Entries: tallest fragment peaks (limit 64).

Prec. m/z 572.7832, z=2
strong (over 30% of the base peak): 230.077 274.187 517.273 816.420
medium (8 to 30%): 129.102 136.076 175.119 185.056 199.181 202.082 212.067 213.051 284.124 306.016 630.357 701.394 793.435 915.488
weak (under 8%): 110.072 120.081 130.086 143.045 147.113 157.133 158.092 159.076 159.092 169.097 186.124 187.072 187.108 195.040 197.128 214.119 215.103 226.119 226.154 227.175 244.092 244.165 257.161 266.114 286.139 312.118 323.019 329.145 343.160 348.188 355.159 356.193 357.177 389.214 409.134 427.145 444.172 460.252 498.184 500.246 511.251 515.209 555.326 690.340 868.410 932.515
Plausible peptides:
- DNVDAIGADVR - very strong
PTMs: none
Share of listed intensity explained: 72%
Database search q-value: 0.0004
Source protein: Mannose-6-phosphate isomerase (LOC118269897, A0A2H1VVA5)
Position in protein: 68-78
Species: Spodoptera frugiperda
Measured neutral mass: 1143.552 Da
Order not fixed by the main ion series: D1-N2
Ion assignments: y1-NH3 at 158.092, internal DA-CO at 159.076, y1 at 175.119, internal NV-CO at 186.124, internal DA at 187.072, internal VD-CO at 187.108, a2 at 202.082, b2-H2O at 212.067, b2-NH3 at 213.051, internal NV at 214.119, internal VD at 215.103, b2 at 230.077, internal GAD at 244.092, y2-NH3 at 257.161, y2 at 274.187, internal VDA at 286.139, b3-NH3 at 312.118, b3 at 329.145, internal GADV at 343.160, internal DAIG at 357.177, y3 at 389.214, b4-NH3 at 427.145, b4 at 444.172, y4 at 460.252, b5-NH3 at 498.184, y5-NH3 at 500.246, b5 at 515.209, y5 at 517.273, y6 at 630.357, y7 at 701.394, y8 at 816.420, y9 at 915.488

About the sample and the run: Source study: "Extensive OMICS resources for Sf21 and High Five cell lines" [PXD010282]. The study covers Spodoptera frugiperda and Trichoplusia ni. Conditions of this sample: strain: Sf21; material: cells; extract: tryptic peptides, high pH reversed-phase prefractionated; method: MaxQuant Andromeda peak list, HCD FTMS. Digestion enzyme: trypsin. The peak lists were processed by MaxQuant, which moves fragments of known charge to their 1+ m/z.